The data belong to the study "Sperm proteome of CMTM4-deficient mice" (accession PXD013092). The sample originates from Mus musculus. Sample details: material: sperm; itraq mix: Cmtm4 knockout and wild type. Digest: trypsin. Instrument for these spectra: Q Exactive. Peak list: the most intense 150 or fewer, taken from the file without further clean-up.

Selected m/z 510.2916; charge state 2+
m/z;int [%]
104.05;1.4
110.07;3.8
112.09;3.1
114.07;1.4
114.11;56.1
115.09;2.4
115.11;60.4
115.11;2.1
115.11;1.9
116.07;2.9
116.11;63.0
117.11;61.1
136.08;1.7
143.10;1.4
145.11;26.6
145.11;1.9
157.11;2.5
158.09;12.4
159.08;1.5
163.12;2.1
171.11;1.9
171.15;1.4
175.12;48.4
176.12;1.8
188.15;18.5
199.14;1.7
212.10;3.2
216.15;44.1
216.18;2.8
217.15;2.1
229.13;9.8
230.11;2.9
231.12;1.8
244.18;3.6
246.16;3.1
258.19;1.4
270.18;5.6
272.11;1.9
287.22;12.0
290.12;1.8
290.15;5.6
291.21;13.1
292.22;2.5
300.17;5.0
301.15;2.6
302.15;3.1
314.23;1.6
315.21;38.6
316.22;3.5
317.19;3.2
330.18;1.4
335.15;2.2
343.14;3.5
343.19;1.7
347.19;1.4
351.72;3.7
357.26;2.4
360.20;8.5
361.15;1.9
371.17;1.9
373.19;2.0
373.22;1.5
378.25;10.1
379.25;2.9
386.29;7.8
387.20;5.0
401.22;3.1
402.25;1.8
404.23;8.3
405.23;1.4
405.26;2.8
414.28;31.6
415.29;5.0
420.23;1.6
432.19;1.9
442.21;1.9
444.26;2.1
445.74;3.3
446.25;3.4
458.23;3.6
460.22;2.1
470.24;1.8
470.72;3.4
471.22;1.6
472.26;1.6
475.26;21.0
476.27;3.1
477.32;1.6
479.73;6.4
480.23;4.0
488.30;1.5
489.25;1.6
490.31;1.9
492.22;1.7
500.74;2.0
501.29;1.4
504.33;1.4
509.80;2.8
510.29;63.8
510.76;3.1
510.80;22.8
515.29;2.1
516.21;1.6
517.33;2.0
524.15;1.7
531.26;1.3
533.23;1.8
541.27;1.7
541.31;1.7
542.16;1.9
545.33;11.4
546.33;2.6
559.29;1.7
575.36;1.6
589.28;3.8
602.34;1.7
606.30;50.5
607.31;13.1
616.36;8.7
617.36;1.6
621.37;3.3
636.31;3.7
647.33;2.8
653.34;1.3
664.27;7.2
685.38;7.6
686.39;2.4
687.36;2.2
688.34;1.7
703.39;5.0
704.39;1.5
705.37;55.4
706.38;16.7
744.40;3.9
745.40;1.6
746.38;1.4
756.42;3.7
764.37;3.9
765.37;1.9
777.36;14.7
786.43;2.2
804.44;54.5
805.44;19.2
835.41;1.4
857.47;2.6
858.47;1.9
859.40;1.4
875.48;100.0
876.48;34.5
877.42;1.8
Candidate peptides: {"[iTRAQ4plex]-AVVMASAAR": "firm, 99%"}
Elemental formula: C40[13C]3H78N13[15N]O12S | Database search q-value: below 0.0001 | Protein's organism: Mus musculus | Neutral mass: 1018.569 Da
Peak labels: 104.05 = M immonium, 112.09 = R-NH3 immonium, 114.11 = reporter ion, 115.11 = reporter ion, 115.11 = reporter ion, 115.11 = reporter ion, 116.11 = reporter ion, 117.11 = reporter ion, 145.11 = whole tag, 157.11 = y_1-H2O, 158.09 = y_1-NH3, 159.08 = AS internal, 171.15 = VV-CO internal, 175.12 = y_1, 176.12 = y_1 M+1, 188.15 = a_1, 199.14 = VV internal, 212.10 = ASA-H2O internal, 216.15 = b_1, 217.15 = b_1 M+1, 229.13 = y_2-NH3, 230.11 = ASA internal, 231.12 = VM internal, 246.16 = y_2, 272.11 = MAS-H2O internal, 287.22 = a_2, 290.12 = MAS internal, 300.17 = y_3-NH3, 301.15 = ASAA internal, 302.15 = VMA internal, 315.21 = b_2, 316.22 = b_2 M+1, 317.19 = y_3, 330.18 = VVM internal, 361.15 = MASA internal, 386.29 = a_3, 387.20 = y_4-NH3, 401.22 = VVMA internal, 404.23 = y_4, 405.23 = y_4 M+1, 414.28 = b_3, 415.29 = b_3 M+1, 458.23 = y_5-NH3, 475.26 = y_5, 476.27 = y_5 M+1, 501.29 = prec-H2O++, 510.29 = prec++, 517.33 = a_4, 545.33 = b_4, 546.33 = b_4 M+1, 589.28 = y_6-NH3, 606.30 = y_6, 607.31 = y_6 M+1, 616.36 = b_5, 617.36 = b_5 M+1, 685.38 = b_6-H2O, 686.39 = b_6-H2O M+1, 687.36 = y_7-H2O, 688.34 = y_7-NH3, 703.39 = b_6, 705.37 = y_7, 706.38 = y_7 M+1, 756.42 = b_7-H2O, 786.43 = y_8-H2O, 804.44 = y_8, 805.44 = y_8 M+1